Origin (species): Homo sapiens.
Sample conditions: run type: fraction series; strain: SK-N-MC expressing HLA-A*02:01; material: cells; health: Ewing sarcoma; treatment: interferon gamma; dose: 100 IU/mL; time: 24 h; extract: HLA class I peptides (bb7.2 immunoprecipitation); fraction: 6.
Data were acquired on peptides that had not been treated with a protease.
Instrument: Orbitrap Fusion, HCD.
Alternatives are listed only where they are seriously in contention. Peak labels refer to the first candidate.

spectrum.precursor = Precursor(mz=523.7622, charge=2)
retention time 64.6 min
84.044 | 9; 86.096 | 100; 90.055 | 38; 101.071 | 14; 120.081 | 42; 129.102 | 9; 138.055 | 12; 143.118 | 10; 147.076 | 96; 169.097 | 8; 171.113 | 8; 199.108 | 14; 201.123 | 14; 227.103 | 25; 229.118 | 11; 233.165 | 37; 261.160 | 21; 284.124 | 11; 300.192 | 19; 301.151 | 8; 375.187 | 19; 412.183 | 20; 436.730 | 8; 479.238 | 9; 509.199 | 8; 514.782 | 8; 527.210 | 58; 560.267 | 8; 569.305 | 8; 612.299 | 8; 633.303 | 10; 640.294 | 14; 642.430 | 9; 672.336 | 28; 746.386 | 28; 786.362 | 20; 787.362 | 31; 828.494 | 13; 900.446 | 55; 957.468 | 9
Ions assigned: 84.04 immonium E-H2O | 86.10 immonium L/I | 90.06 y1+ | 101.07 immonium Q | 120.08 immonium F | 143.12 IG-CO internal | 147.08 y2+ | 171.11 IG internal | 199.11 PE-CO internal | 201.12 DI-CO internal | 227.10 PE internal | 229.12 DI internal | 233.17 a2+ | 261.16 b2+ | 284.12 PEG internal | 375.19 y4+ | 412.18 PEGQ internal | 527.21 PEGQD internal | 560.27 y6+ | 640.29 PEGQDI internal | 672.34 b6+ | 786.36 y8+ | 787.36 b7+ | 900.45 b8+ | 957.47 b9+
Suggested sequence: FLPEGQDIGA
Conf.: 0.99
Could also be: none
Mods: none
Theoretical neutral mass: 1045.5080 Da
Precursor error: +1.7 ppm
Explained intensity: 81%
Bond coverage: 6 of 9
Taxon: Homo sapiens
Neutral mass: 1045.510 Da
Residues the ladder does not order: F1-L2, P3-E4, G5-Q6